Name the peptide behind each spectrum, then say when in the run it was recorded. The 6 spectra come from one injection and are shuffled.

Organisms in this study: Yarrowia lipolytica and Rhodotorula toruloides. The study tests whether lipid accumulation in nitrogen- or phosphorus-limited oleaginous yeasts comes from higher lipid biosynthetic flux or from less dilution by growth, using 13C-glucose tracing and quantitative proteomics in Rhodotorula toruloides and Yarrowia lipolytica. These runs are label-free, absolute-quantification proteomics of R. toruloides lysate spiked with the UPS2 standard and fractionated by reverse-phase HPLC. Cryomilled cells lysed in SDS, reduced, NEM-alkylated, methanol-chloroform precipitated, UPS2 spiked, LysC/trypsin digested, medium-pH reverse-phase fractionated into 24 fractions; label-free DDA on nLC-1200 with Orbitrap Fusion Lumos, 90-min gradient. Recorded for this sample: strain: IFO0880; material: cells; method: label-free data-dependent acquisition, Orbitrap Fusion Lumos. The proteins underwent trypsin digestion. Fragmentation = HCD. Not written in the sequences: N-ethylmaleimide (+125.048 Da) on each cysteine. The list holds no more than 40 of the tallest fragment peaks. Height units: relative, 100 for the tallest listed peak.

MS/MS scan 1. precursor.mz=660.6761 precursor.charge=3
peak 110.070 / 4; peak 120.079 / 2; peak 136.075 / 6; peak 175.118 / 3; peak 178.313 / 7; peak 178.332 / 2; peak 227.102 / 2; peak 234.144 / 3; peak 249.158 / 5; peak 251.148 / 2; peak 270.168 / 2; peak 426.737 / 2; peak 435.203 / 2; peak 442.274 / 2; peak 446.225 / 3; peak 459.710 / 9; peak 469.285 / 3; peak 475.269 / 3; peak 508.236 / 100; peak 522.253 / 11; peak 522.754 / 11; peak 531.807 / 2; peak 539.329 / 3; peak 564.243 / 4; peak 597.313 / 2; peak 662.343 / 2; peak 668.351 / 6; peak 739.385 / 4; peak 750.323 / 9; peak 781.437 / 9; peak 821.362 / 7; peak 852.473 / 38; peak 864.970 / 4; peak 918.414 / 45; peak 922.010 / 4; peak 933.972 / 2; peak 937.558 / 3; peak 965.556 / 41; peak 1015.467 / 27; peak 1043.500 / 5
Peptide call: LAQFHALALPPAWEMER (prob. 0.99)
Annotated peaks:
peak 110.070 / 4 [imm H]; peak 120.079 / 2 [imm F]; peak 136.075 / 6 [?]; peak 175.118 / 3 [y1]; peak 178.313 / 7 [?]; peak 178.332 / 2 [?]; peak 227.102 / 2 [?]; peak 234.144 / 3 [?]; peak 249.158 / 5 [?]; peak 251.148 / 2 [?]; peak 270.168 / 2 [?]; peak 426.737 / 2 [b8^2+]; peak 435.203 / 2 [y3]; peak 442.274 / 2 [?]; peak 446.225 / 3 [?]; peak 459.710 / 9 [y7^2+]; peak 469.285 / 3 [?]; peak 475.269 / 3 [?]; peak 508.236 / 100 [y8^2+]; peak 522.253 / 11 [?]; peak 522.754 / 11 [?]; peak 531.807 / 2 [b10^2+]; peak 539.329 / 3 [?]; peak 564.243 / 4 [y4]; peak 597.313 / 2 [b5]; peak 662.343 / 2 [?]; peak 668.351 / 6 [b6]; peak 739.385 / 4 [?]; peak 750.323 / 9 [y5]; peak 781.437 / 9 [b7]; peak 821.362 / 7 [y6]; peak 852.473 / 38 [b8]; peak 864.970 / 4 [?]; peak 918.414 / 45 [y7]; peak 922.010 / 4 [?]; peak 933.972 / 2 [y16^2+]; peak 937.558 / 3 [a9]; peak 965.556 / 41 [b9]; peak 1015.467 / 27 [y8]; peak 1043.500 / 5 [?]
RT (min): 77.4

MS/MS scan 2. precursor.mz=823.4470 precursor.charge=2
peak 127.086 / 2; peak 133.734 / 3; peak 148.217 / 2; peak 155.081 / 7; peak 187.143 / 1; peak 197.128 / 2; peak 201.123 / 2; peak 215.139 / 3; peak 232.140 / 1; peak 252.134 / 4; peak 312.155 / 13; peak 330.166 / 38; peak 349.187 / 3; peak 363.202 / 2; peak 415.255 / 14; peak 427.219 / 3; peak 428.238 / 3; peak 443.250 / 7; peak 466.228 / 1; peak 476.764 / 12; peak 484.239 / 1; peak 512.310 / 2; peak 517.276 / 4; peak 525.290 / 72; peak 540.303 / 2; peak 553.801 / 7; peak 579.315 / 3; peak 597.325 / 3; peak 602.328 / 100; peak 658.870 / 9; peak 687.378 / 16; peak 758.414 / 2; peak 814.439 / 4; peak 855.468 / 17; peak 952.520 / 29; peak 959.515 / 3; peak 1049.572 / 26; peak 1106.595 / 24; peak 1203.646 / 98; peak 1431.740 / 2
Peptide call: LTDLPGPPPAPSTGLGR (prob. 0.99)
Annotated peaks:
peak 127.086 / 2 [int(PG-CO)]; peak 133.734 / 3 [?]; peak 148.217 / 2 [?]; peak 155.081 / 7 [int(PG)]; peak 187.143 / 1 [a2]; peak 197.128 / 2 [b2-H2O]; peak 201.123 / 2 [?]; peak 215.139 / 3 [b2]; peak 232.140 / 1 [y2]; peak 252.134 / 4 [int(PGP)]; peak 312.155 / 13 [b3-H2O]; peak 330.166 / 38 [b3]; peak 349.187 / 3 [int(PGPP)]; peak 363.202 / 2 [int(PPPA)]; peak 415.255 / 14 [a4]; peak 427.219 / 3 [int(TDLP)]; peak 428.238 / 3 [y9^2+]; peak 443.250 / 7 [b4]; peak 466.228 / 1 [?]; peak 476.764 / 12 [y10^2+]; peak 484.239 / 1 [?]; peak 512.310 / 2 [a5]; peak 517.276 / 4 [int(PGPPPA)]; peak 525.290 / 72 [y11^2+]; peak 540.303 / 2 [b5]; peak 553.801 / 7 [y12^2+]; peak 579.315 / 3 [b6-H2O]; peak 597.325 / 3 [b6]; peak 602.328 / 100 [y13^2+]; peak 658.870 / 9 [y14^2+]; peak 687.378 / 16 [y7]; peak 758.414 / 2 [y8]; peak 814.439 / 4 [parent-H2O^2+]; peak 855.468 / 17 [y9]; peak 952.520 / 29 [y10]; peak 959.515 / 3 [b10]; peak 1049.572 / 26 [y11]; peak 1106.595 / 24 [y12]; peak 1203.646 / 98 [y13]; peak 1431.740 / 2 [?]
RT (min): 58.2

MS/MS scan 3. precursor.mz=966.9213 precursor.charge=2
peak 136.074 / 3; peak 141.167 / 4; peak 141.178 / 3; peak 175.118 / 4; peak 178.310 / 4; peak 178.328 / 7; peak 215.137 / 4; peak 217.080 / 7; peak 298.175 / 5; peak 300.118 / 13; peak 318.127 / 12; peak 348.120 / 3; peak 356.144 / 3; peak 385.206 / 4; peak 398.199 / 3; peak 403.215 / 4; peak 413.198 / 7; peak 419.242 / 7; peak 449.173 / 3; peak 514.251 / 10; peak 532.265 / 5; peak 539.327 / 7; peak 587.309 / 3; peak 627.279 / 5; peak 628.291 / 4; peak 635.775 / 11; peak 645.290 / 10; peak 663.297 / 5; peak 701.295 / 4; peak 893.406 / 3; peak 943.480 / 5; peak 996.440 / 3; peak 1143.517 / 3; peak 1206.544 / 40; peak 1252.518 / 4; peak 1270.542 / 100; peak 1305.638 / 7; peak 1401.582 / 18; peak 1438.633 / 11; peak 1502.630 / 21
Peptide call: TDTITMPTDEM(ox)FDLMR (prob. 0.90); alternatively TDTITMPTDEMFDLM(ox)R (prob. 0.05)
Localization is not certain.
Annotated peaks, taking the likeliest candidate:
peak 136.074 / 3 [?]; peak 141.167 / 4 [?]; peak 141.178 / 3 [?]; peak 175.118 / 4 [y1]; peak 178.310 / 4 [?]; peak 178.328 / 7 [?]; peak 215.137 / 4 [int(TI)]; peak 217.080 / 7 [b2]; peak 298.175 / 5 [?]; peak 300.118 / 13 [b3-H2O]; peak 318.127 / 12 [b3]; peak 348.120 / 3 [?]; peak 356.144 / 3 [?]; peak 385.206 / 4 [?]; peak 398.199 / 3 [?]; peak 403.215 / 4 [?]; peak 413.198 / 7 [b4-H2O]; peak 419.242 / 7 [y3]; peak 449.173 / 3 [?]; peak 514.251 / 10 [b5-H2O]; peak 532.265 / 5 [b5]; peak 539.327 / 7 [?]; peak 587.309 / 3 [?]; peak 627.279 / 5 [?]; peak 628.291 / 4 [?]; peak 635.775 / 11 [y10^2+]; peak 645.290 / 10 [b6-H2O]; peak 663.297 / 5 [b6]; peak 701.295 / 4 [y11^2+]; peak 893.406 / 3 [?]; peak 943.480 / 5 [?]; peak 996.440 / 3 [?]; peak 1143.517 / 3 [?]; peak 1206.544 / 40 [y10-CH4SO]; peak 1252.518 / 4 [b11]; peak 1270.542 / 100 [y10]; peak 1305.638 / 7 [?]; peak 1401.582 / 18 [y11]; peak 1438.633 / 11 [y12-CH4SO]; peak 1502.630 / 21 [y12]
RT (min): 76.3

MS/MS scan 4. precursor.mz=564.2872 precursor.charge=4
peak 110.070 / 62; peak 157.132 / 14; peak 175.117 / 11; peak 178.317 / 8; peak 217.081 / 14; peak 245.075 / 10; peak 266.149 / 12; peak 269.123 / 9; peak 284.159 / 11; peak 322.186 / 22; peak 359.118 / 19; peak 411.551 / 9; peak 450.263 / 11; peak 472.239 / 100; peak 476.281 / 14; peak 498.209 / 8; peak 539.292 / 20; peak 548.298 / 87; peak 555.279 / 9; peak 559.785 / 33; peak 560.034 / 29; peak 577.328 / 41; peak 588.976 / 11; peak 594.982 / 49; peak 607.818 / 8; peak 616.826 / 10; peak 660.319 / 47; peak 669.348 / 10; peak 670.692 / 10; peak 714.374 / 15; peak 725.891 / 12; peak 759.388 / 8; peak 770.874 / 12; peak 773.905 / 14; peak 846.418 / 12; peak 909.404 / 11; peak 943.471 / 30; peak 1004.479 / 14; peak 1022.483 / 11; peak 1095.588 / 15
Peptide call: DENIHVNSLHPGNIHTSLTR (prob. 0.99)
Annotated peaks:
peak 110.070 / 62 [imm H]; peak 157.132 / 14 [?]; peak 175.117 / 11 [y1]; peak 178.317 / 8 [?]; peak 217.081 / 14 [a2]; peak 245.075 / 10 [b2]; peak 266.149 / 12 [?]; peak 269.123 / 9 [int(PGN)]; peak 284.159 / 11 [?]; peak 322.186 / 22 [?]; peak 359.118 / 19 [b3]; peak 411.551 / 9 [y11^3+]; peak 450.263 / 11 [?]; peak 472.239 / 100 [?]; peak 476.281 / 14 [y4]; peak 498.209 / 8 [?]; peak 539.292 / 20 [y10-H2O^2+]; peak 548.298 / 87 [y10^2+]; peak 555.279 / 9 [?]; peak 559.785 / 33 [parent-H2O^4+]; peak 560.034 / 29 [parent-NH3^4+]; peak 577.328 / 41 [y5]; peak 588.976 / 11 [?]; peak 594.982 / 49 [y16^3+]; peak 607.818 / 8 [y11-H2O^2+]; peak 616.826 / 10 [y11^2+]; peak 660.319 / 47 [b18^3+]; peak 669.348 / 10 [?]; peak 670.692 / 10 [y18^3+]; peak 714.374 / 15 [?]; peak 725.891 / 12 [?]; peak 759.388 / 8 [?]; peak 770.874 / 12 [b14^2+]; peak 773.905 / 14 [y14^2+]; peak 846.418 / 12 [?]; peak 909.404 / 11 [b8]; peak 943.471 / 30 [?]; peak 1004.479 / 14 [b9-H2O]; peak 1022.483 / 11 [b9]; peak 1095.588 / 15 [y10]
RT (min): 43.9

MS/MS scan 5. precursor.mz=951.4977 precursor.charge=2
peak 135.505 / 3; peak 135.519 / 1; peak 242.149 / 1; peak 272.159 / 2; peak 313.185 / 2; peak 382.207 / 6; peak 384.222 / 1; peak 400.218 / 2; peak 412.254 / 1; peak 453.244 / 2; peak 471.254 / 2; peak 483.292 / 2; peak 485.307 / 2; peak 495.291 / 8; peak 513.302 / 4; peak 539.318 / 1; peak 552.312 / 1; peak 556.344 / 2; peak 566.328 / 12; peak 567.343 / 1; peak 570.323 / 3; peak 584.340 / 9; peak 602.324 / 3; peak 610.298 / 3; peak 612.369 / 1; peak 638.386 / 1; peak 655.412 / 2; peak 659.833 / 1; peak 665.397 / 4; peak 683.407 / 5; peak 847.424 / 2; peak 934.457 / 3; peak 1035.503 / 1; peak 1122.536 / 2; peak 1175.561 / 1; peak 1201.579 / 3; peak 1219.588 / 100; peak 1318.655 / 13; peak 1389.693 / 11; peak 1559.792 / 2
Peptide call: SLAAGLAVPSTSGSTPAATSR (prob. 0.99)
Annotated peaks:
peak 135.505 / 3 [?]; peak 135.519 / 1 [?]; peak 242.149 / 1 [int(AGL)]; peak 272.159 / 2 [b3]; peak 313.185 / 2 [int(LAAG)]; peak 382.207 / 6 [b5-H2O]; peak 384.222 / 1 [?]; peak 400.218 / 2 [b5]; peak 412.254 / 1 [?]; peak 453.244 / 2 [?]; peak 471.254 / 2 [?]; peak 483.292 / 2 [?]; peak 485.307 / 2 [a6]; peak 495.291 / 8 [b6-H2O]; peak 513.302 / 4 [b6]; peak 539.318 / 1 [?]; peak 552.312 / 1 [?]; peak 556.344 / 2 [a7]; peak 566.328 / 12 [b7-H2O]; peak 567.343 / 1 [?]; peak 570.323 / 3 [?]; peak 584.340 / 9 [b7]; peak 602.324 / 3 [y6]; peak 610.298 / 3 [y13^2+]; peak 612.369 / 1 [?]; peak 638.386 / 1 [?]; peak 655.412 / 2 [a8]; peak 659.833 / 1 [y14^2+]; peak 665.397 / 4 [b8-H2O]; peak 683.407 / 5 [b8]; peak 847.424 / 2 [y9]; peak 934.457 / 3 [y10]; peak 1035.503 / 1 [y11]; peak 1122.536 / 2 [y12]; peak 1175.561 / 1 [?]; peak 1201.579 / 3 [y13-H2O]; peak 1219.588 / 100 [y13]; peak 1318.655 / 13 [y14]; peak 1389.693 / 11 [y15]; peak 1559.792 / 2 [y17]
RT (min): 53.9

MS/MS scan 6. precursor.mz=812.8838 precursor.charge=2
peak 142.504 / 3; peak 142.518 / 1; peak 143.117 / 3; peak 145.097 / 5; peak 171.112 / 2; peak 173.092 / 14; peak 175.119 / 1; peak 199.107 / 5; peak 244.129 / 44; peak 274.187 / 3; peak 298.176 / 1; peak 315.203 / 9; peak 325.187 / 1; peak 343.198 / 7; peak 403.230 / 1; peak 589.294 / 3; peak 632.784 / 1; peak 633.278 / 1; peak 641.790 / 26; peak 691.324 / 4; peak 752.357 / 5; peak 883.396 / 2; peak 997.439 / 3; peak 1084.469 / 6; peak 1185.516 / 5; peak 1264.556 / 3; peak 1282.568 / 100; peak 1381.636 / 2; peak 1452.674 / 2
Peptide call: TAAVPTSNMYGEEVR (prob. 0.99)
Annotated peaks:
peak 142.504 / 3 [?]; peak 142.518 / 1 [?]; peak 143.117 / 3 [int(AV-CO)]; peak 145.097 / 5 [a2]; peak 171.112 / 2 [int(AV)]; peak 173.092 / 14 [b2]; peak 175.119 / 1 [y1]; peak 199.107 / 5 [int(PT)]; peak 244.129 / 44 [b3]; peak 274.187 / 3 [y2]; peak 298.176 / 1 [int(VPT)]; peak 315.203 / 9 [a4]; peak 325.187 / 1 [b4-H2O]; peak 343.198 / 7 [b4]; peak 403.230 / 1 [y3]; peak 589.294 / 3 [y5]; peak 632.784 / 1 [y11-H2O^2+]; peak 633.278 / 1 [y11-NH3^2+]; peak 641.790 / 26 [y11^2+]; peak 691.324 / 4 [y12^2+]; peak 752.357 / 5 [y6]; peak 883.396 / 2 [y7]; peak 997.439 / 3 [y8]; peak 1084.469 / 6 [y9]; peak 1185.516 / 5 [y10]; peak 1264.556 / 3 [y11-H2O]; peak 1282.568 / 100 [y11]; peak 1381.636 / 2 [y12]; peak 1452.674 / 2 [y13]
RT (min): 42.7